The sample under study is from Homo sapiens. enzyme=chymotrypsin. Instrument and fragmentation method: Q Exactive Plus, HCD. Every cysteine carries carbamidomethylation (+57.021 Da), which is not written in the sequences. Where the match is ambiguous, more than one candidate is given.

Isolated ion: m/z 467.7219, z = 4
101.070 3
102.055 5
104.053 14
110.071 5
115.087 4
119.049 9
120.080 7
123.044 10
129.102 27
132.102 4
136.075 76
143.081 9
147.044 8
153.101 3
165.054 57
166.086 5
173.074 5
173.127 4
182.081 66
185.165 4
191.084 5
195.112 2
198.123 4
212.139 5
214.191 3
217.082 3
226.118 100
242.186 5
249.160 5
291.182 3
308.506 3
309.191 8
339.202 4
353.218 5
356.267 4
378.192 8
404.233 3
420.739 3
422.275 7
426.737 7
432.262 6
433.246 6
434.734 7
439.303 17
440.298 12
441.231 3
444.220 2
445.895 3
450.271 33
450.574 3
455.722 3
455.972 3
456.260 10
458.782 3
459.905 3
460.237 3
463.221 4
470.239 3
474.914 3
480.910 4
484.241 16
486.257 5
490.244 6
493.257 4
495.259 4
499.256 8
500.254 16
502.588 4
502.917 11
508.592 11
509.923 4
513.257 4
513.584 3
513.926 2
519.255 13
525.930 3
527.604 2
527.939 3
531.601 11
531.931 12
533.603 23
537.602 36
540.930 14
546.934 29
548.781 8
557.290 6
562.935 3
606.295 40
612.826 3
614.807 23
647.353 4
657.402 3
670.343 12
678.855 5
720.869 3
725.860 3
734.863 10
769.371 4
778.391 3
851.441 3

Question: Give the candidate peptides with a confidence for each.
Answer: {"DERTPRLMPDKESMY": 0.99}

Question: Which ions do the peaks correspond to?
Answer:
- 182.081: y1
- 378.192: b6^2
- 434.734: b7^2
- 500.254: b8^2
- 548.781: b9^2
- 606.295: b10^2
- 670.343: b11^2
- 734.863: b12^2
- 490.244: b12^3
- 519.255: b13^3
- 562.935: b14^3
- 851.441: b7-17
- 725.860: b12-18^2
- 769.371: b13-18^2
- 217.082: a2
- 463.221: precursor-18^4
- 102.055: imm. E
- 104.053: imm. M
- 136.075: imm. Y

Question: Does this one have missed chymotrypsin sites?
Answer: 1; cleavage was missed after L7.

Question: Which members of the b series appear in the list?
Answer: b6, b7, b8, b9, b10, b11, b12, b13 and b14.

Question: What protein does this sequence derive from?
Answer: Ganglioside-induced differentiation-associated protein 1 (GDAP1, Q8TB36), residues 103 to 117.

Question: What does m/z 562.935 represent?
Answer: m/z 562.935 is labelled b14^3, which refers to the first 14 residues (DERTPRLMPDKESM), charge 3+.